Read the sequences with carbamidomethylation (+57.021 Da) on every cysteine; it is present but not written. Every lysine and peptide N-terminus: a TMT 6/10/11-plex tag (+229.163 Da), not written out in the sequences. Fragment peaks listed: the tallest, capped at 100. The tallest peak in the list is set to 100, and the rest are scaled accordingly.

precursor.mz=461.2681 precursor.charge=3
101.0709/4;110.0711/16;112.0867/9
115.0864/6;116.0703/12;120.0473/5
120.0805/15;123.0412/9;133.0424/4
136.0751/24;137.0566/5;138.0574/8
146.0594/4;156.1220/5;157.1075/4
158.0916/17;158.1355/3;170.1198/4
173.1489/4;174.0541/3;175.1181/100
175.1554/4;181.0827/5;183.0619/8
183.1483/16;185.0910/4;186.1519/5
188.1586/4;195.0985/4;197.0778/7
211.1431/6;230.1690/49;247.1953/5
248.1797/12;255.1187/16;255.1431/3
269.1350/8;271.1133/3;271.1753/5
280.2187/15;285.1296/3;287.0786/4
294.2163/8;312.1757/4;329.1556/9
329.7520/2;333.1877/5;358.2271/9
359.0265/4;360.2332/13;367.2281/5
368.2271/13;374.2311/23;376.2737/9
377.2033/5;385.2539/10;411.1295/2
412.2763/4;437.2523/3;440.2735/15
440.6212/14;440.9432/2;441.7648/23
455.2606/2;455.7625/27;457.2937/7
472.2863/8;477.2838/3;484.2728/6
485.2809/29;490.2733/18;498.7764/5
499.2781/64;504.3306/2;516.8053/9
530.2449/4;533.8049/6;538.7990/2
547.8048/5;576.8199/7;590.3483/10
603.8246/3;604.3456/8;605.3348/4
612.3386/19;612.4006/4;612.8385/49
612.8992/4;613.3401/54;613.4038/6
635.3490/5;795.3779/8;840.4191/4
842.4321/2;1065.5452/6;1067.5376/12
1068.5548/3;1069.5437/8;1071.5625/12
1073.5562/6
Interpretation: KCYSPIR
Probability: 90%
Modified residues: only the fixed ones
Theoretical neutral mass: 1380.7953 Da
Error: -9.3 ppm
Matched intensity: 39%
From protein: DNA dC->dU-editing enzyme APOBEC-3 (Apobec3, Q99J72)
Taxon: Mus musculus
Neutral mass: 1380.782 Da
Order not shown by the fragments: none
Ions assigned: 175.1181 is y1 | 385.2539 is y3 | 472.2863 is y4 | 635.3490 is y5 | 795.3779 is y6 | 294.2163 is b1²⁺ | 374.2311 is b2²⁺ | 455.7625 is b3²⁺ | 499.2781 is b4²⁺ | 547.8048 is b5²⁺ | 604.3456 is b6²⁺ | 157.1075 is y1-H2O | 158.0916 is y1-NH3 | 271.1753 is y2-NH3 | 368.2271 is y3-NH3 | 490.2733 is b4-H2O²⁺ | 538.7990 is b5-H2O²⁺ | 411.1295 is int CYS | 112.0867 is R-NH3 immonium | 133.0424 is C(cam) immonium | 136.0751 is Y immonium | 230.1690 is cleaved tag

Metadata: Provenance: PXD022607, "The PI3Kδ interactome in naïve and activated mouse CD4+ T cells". The sample was sourced from Mus musculus. Sample details: material: CD4+ T cell blasts; extract: streptavidin affinity purification; mixed: p110δ-AviTag vs control pull-down, unstimulated vs TCR-stimulated. Protein digestion was performed with trypsin. Tandem mass spectra were obtained on Q Exactive Plus by means of HCD fragmentation.